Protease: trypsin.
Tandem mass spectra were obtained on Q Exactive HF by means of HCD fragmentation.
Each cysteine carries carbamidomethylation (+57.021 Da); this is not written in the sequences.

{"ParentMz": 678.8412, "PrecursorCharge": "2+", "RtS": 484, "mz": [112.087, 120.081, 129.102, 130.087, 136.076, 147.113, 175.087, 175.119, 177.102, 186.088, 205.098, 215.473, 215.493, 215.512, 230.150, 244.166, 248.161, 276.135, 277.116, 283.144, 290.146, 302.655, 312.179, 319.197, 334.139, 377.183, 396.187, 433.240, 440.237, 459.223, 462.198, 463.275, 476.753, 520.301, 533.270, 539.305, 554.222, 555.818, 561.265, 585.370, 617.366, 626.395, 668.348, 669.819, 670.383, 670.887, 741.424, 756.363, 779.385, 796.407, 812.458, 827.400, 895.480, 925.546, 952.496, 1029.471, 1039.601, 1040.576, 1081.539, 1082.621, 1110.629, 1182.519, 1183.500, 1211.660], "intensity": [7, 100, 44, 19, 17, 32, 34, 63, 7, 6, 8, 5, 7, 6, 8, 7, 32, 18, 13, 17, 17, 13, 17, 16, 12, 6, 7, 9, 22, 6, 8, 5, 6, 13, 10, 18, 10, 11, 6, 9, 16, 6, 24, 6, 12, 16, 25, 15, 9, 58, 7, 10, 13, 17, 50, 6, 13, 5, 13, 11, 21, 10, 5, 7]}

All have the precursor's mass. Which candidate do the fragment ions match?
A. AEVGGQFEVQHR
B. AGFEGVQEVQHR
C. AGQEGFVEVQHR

AGFEGVQEVQHR, listed as B.

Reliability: 0.99
Peak labels: 120.08 (F immonium) | 175.12 (y1) | 796.41 (y6) | 952.50 (y8) | 668.35 (y5) | 440.24 (y3) | 539.31 (y4) | 276.14 (b3) | 312.18 (y2) | 1081.54 (y9) | 895.48 (y7) | 334.14 (internal GFE) | 533.27 (a6) | 779.39 (y6-NH3) | 205.10 (internal GF) | 462.20 (b5) | 112.09 (R-NH3 immonium) | 177.10 (internal GF-CO) | 476.75 (y8++) | 561.27 (b6)